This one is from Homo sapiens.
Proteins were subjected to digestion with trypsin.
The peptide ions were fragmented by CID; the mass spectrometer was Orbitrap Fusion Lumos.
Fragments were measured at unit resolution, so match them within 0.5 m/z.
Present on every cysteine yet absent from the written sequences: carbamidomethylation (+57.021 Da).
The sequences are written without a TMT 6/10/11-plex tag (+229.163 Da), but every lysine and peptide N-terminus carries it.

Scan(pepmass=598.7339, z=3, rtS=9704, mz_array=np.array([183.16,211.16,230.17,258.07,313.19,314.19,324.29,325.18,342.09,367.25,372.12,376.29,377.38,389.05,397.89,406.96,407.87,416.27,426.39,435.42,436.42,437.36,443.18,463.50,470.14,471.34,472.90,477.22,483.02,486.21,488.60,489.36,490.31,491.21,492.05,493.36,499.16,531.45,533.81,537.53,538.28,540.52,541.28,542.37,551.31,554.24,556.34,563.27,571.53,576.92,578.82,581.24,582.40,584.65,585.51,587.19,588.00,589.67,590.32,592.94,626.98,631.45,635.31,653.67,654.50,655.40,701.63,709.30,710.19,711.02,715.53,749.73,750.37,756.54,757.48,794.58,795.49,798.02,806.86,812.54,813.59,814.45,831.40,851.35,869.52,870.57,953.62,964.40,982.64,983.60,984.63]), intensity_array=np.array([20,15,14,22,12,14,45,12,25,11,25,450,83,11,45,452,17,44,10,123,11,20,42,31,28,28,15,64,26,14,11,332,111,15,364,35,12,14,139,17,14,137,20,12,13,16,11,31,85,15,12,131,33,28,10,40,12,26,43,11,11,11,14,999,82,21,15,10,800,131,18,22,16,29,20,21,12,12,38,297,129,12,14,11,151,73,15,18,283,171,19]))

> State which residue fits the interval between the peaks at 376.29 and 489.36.
The distance between the peaks is 113.07, which fits the residue mass of leucine or isoleucine (L/I), 113.08.

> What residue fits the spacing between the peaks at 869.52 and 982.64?
Observed 113.12, residue mass 113.08, matched to leucine or isoleucine (L/I).

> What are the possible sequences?
LNELGLLPLLLK, confident

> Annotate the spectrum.
| m/z | ion |
|---|---|
| 653.67 | b10++ |
| 710.19 | b11++ |
| 406.96 | y5++ |
| 376.29 | y1 |
| 492.05 | b7++ |
| 489.36 | y2 |
| 812.54 | y5 |
| 982.64 | b7 |
| 983.60 | b7 isotope |
| 869.52 | b6 |
| 540.52 | b8++ |
| 813.59 | y5 isotope |
| 435.42 | b6++ |
| 490.31 | y2 isotope |
| 377.38 | y1 isotope |
| 870.57 | b6 isotope |
| 463.50 | y6++ |
| 756.54 | b5 |
| 794.58 | y5-H2O |
| 795.49 | y5-H2O isotope |

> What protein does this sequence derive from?
Single-strand selective monofunctional uracil DNA glycosylase (SMUG1, Q53HV7), residues 259 to 270.

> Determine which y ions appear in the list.
y1, y2, y5 and y6.

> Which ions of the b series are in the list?
b5, b6, b7, b8, b10 and b11.

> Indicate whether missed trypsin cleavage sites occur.
None.